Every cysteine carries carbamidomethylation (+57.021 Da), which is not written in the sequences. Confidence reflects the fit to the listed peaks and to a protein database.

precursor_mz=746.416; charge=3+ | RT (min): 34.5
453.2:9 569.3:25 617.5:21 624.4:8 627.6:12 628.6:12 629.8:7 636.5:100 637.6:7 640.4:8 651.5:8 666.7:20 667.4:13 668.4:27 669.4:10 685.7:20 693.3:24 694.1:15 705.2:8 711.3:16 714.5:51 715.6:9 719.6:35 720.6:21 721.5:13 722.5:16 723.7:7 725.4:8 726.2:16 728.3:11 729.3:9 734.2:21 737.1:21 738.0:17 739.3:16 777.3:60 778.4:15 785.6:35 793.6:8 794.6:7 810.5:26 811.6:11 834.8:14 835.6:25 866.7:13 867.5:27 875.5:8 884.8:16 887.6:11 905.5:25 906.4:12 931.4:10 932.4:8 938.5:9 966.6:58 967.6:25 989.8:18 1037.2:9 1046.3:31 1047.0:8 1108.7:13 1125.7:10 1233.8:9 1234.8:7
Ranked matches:
* IGDLAVVAAGVPLGVQGNTNMIK (prob. 0.99)
Elemental formula: C98H169N27O30S
Calculated mass: 2236.2249 Da
Residues the ladder does not order: I1-A5, P12-G14, G17-I22
Annotated peaks:
453.2  y8++ or b5-NH3+
569.3  b6+
617.5  b14++
636.5  y12++
640.4  a7+
667.4  b15++
668.4  b7+
669.4  b7+ isotope
714.5  y14++
777.3  y7+
778.4  y7+ isotope
785.6  y16++
810.5  b9+
811.6  b9+ isotope
867.5  b10+
875.5  y18-H2O++
884.8  y18++
905.5  y8+
906.4  y8+ isotope
966.6  b11+
967.6  b11+ isotope
1037.2  b22-H2O++
1046.3  b22++
1233.8  b14+
1234.8  b14+ isotope

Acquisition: This one is from Eubacterium limosum. Protease for the digest: trypsin. The experiment used Orbitrap Fusion as its mass spectrometer. MS2 resolution: low (0.5 m/z tolerance).